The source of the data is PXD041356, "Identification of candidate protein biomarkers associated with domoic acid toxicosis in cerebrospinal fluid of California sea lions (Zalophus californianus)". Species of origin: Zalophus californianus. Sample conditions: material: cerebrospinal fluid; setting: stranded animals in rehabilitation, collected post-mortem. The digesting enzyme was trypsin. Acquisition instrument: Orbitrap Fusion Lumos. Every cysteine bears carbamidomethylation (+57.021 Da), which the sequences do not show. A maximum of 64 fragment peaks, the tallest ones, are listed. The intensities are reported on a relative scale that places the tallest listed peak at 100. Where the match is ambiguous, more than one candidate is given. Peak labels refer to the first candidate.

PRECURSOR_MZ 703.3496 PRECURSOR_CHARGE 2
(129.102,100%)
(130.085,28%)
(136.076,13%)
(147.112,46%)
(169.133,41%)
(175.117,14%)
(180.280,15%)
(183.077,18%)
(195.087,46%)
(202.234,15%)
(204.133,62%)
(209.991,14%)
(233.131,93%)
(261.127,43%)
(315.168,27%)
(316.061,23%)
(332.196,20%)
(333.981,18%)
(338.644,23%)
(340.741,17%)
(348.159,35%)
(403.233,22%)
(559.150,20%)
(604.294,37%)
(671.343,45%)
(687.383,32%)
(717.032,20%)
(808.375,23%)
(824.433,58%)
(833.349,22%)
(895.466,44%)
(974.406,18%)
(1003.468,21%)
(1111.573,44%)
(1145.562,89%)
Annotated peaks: 147.112 y1 +K, 204.133 y2 +G, 332.196 y3 +Q, 403.233 y4 +A, 687.383 y7 +NVA, 824.433 y8 +H, 895.466 y9 +A, 1145.562 y11 +SY, 261.127 b2 +M[+15.9949]I, 348.159 b3 +S, 833.349 b7, 1003.468 b9 +VA, 129.102 y1-H2O, 130.085 y1-NH3, 315.168 y3-NH3, 233.131 a2, 671.343 precursor-CH4SO^2+, 136.076 immonium Y
Call: M[+15.9949]ISYAHNVAAQGK - confident
Molecular formula: C60H96N18O19S
Monoisotopic mass: 1404.6820 Da
Precursor mass error: +1.9 ppm
Share of listed intensity explained: 66%
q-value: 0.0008
Observed mass: 1404.685 Da
Termini: one end was not made by the enzyme
Residues whose order the peaks leave open: M1-I2, V8-A9